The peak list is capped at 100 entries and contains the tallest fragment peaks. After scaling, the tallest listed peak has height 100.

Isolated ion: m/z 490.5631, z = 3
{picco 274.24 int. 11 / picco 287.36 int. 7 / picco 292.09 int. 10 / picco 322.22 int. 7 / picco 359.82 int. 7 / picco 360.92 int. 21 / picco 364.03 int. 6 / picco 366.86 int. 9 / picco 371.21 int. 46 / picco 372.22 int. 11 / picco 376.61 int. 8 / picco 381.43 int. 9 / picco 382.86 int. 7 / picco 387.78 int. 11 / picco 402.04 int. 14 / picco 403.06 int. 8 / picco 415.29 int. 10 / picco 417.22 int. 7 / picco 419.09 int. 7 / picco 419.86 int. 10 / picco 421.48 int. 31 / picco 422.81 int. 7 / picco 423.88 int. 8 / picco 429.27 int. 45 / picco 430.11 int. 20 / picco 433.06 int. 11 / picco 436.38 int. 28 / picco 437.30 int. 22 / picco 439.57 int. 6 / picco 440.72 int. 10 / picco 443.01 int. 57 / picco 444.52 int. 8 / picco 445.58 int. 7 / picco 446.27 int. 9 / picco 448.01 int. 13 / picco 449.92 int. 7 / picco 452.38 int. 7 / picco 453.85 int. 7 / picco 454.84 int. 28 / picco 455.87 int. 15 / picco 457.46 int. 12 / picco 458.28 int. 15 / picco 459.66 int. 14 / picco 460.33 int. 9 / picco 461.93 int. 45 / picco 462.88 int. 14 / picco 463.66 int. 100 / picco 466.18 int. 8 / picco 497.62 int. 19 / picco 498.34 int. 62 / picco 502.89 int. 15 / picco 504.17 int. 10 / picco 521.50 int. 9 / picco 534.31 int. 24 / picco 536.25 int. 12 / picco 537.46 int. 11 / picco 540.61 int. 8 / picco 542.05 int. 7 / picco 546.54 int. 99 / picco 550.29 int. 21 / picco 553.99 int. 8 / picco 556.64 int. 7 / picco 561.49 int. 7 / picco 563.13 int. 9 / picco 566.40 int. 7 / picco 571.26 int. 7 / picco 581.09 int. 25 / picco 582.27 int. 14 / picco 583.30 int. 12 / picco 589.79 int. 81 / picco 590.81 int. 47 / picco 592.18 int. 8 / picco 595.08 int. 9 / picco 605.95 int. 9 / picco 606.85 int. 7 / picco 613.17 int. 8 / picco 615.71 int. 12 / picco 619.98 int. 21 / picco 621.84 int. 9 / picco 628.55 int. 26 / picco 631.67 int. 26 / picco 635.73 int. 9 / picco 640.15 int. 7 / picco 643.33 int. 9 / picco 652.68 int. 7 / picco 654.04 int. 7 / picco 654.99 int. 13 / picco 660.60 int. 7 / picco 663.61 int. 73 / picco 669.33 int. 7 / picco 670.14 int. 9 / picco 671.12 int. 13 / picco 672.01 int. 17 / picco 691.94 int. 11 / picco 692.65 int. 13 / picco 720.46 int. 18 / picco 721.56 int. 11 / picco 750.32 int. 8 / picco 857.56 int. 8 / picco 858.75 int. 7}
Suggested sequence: SGM(+15.99)SPHHWYPVR
Reliability: 0.99
PTMs: oxidation on M3
Calculated mass: 1468.6670 Da
Precursor error: +0.3 ppm
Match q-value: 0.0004
From protein: Alpha-2-macroglobulin like 1 (A2ML1, A0A8V0ZQ48)
Species: Gallus gallus
Residues the ladder does not order: P5-H6, V11-R12
Peak identities: 546.54 = y8^2 | 589.79 = y9^2 | 663.61 = y10^2 | 371.21 = y3 | 461.93 = y11^3 | 429.27 = y6^2 | 534.31 = y4 | 550.29 = b9^2 | 720.46 = y5 | 274.24 = y2 | 372.22 = y3 isotope | 691.94 = y11^2 | 721.56 = y5 isotope | 292.09 = b3 | 613.17 = b6 | 750.32 = b7 | 857.56 = y6

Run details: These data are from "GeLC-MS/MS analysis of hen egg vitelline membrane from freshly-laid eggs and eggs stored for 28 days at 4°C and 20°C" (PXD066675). Source species: Gallus gallus. Experimental condition: strain: Lohmann Tradition laying hens; material: egg vitelline membrane; time: 0 days (freshly laid); treatment: none (freshly laid). The sample was digested using trypsin. The measurements were made on LTQ Orbitrap Velos. Fragment m/z values are accurate only to about 0.5.